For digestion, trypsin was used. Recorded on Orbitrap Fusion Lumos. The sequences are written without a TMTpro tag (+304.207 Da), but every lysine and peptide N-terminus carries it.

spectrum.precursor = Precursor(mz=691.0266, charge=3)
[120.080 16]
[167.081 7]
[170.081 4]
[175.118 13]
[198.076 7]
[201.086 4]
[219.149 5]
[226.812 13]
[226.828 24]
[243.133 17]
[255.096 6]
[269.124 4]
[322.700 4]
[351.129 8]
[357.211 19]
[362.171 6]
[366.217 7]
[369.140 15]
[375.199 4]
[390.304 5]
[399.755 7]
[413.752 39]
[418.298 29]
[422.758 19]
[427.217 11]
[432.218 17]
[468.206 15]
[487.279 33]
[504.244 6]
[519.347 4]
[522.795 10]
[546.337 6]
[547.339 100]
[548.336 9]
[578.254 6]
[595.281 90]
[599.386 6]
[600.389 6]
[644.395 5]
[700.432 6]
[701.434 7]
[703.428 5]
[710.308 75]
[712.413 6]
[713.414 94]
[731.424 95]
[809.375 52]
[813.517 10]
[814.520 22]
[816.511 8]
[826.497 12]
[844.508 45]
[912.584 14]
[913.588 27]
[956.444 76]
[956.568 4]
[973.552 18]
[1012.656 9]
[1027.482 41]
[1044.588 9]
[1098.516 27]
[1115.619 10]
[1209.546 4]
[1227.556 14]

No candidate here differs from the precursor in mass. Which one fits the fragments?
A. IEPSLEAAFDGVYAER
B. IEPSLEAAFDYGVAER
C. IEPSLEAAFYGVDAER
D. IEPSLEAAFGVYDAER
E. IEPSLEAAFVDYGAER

E, namely IEPSLEAAFVDYGAER. Totals of matched b and y ions: 15 for A, 15 for B, 15 for C, 15 for D and 18 for E.

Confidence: 0.99
Fragment annotation:
ion	m/z
b2+	547.339
b4+	731.424
b4-H2O+	713.414
y5+	595.281
y8+	956.444
y6+	710.308
y7+	809.375
b5+	844.508
y9+	1027.482
b1+	418.298
y10+	1098.516
b6+	973.552
y4+	432.218
internal LE	243.133
imm. F	120.080
y11+	1227.556
y1+	175.118
b5-H2O+	826.497
internal EPSL	427.217
b8+	1115.619
b7+	1044.588
a5+	816.511
y5-NH3+	578.254
internal FVD	362.171
a1+	390.304
a4+	703.428
b3+	644.395
y11-H2O+	1209.546
y3+	375.199
internal EA	201.086
a2+	519.347